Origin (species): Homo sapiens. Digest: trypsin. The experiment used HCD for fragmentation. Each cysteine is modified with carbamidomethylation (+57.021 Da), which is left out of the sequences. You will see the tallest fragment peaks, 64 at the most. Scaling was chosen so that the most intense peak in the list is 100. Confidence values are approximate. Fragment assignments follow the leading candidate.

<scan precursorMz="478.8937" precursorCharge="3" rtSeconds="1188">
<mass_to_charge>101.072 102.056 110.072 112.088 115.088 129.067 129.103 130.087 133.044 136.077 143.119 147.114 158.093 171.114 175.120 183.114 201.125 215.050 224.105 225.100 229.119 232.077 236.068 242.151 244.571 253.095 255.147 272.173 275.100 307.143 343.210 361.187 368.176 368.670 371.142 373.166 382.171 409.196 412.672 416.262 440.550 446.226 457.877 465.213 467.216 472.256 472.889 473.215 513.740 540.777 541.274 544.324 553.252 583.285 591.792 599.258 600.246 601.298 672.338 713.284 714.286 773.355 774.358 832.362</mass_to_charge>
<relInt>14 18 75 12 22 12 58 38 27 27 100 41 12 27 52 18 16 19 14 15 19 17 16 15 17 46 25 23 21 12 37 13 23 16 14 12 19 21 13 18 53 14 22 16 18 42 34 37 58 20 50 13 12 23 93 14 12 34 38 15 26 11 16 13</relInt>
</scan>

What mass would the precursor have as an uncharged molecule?
Taking the proton mass 1.00728 off the m/z and then multiplying by 3 gives 1433.659 Da.

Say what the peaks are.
[(175.120, "y1 +R"), (272.173, "y2 +P"), (343.210, "y3 +A"), (472.256, "y4 +E"), (601.298, "y5 +Q(deam)"), (672.338, "y6 +A"), (832.362, "y7 +C"), (465.213, "y8++ +P"), (513.740, "y9++ +P"), (591.792, "y10++ +R"), (440.550, "y11+++ +H"), (253.095, "b2 +DH"), (409.196, "b3 +R"), (382.171, "b6++ +PPC"), (158.093, "y1-NH3"), (255.147, "y2-NH3"), (583.285, "y5-H2O"), (373.166, "b6-H2O++"), (225.100, "a2"), (472.889, "prec-H2O+++"), (473.215, "prec-NH3+++"), (232.077, "internal-CA"), (102.056, "immonium E"), (110.072, "immonium H"), (112.088, "immonium R-NH3"), (133.044, "immonium C(cam)")]

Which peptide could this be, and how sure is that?
DHRPPCAQ(deam)EAPR (confidence 99%)